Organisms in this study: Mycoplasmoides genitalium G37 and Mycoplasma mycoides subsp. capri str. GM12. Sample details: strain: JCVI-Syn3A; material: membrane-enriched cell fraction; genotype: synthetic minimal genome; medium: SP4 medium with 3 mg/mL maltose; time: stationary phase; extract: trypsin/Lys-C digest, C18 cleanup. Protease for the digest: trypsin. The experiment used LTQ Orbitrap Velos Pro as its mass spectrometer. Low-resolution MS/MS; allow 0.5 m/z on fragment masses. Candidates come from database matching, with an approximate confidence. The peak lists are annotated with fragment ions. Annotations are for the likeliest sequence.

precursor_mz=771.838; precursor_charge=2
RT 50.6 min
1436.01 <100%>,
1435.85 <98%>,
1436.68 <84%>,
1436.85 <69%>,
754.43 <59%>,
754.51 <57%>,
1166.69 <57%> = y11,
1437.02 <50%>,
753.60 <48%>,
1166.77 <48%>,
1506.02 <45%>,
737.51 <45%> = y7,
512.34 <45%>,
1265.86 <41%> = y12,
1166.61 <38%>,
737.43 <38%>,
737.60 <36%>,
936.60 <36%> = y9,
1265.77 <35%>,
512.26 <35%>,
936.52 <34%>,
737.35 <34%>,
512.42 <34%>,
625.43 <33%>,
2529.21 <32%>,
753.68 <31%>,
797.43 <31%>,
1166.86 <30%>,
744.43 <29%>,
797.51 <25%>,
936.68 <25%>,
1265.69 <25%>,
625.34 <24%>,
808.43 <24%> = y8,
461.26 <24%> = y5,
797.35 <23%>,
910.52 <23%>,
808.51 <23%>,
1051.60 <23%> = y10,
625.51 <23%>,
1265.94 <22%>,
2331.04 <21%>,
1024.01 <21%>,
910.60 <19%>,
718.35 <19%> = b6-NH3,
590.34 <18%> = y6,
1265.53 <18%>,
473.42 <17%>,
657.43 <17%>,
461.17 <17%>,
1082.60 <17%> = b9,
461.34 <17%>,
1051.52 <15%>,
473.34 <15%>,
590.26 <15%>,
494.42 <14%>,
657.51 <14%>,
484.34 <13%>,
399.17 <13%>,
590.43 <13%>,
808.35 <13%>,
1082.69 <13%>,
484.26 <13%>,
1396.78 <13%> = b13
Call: [Carbamidomethyl]-GYVDDQAFEGGEAK
P(correct): 0.30
Observed mass: 1541.661 Da